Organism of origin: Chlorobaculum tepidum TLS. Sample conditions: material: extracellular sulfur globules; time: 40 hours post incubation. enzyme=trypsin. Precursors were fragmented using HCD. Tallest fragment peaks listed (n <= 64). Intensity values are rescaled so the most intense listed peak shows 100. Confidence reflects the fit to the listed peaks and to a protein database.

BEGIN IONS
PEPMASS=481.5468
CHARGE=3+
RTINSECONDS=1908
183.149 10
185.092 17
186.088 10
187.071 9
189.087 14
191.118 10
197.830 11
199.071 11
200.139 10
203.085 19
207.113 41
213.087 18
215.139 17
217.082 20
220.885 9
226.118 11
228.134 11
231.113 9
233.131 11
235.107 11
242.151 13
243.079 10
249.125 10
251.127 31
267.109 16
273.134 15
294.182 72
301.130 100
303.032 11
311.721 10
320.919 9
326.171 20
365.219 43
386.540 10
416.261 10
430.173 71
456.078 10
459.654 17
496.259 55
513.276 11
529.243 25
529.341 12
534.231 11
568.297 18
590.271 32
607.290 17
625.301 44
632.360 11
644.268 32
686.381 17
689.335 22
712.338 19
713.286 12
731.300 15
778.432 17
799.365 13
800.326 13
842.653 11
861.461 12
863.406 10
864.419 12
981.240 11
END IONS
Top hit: YHEVDSSEMAFK
Match confidence: very high
Modifications: none
Formula: C63H91N15O22S
Share of listed intensity explained: 52%
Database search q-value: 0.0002
Source protein: Elongation factor G (fusA-1, Q8KAG9)
Protein's organism: Chlorobaculum tepidum
Peak annotations: 189.087 is internal SE-28, 199.071 is internal SE-18, 203.085 is internal MA, 217.082 is internal SE, 267.109 is internal HE, 273.134 is a2, 294.182 is y2, 301.130 is b2, 365.219 is y3, 430.173 is b3, 496.259 is y4, 529.243 is b4, 607.290 is y5-18, 625.301 is y5, 644.268 is b5, 712.338 is y6, 713.286 is b6-18, 731.300 is b6, 799.365 is y7, 800.326 is b7-18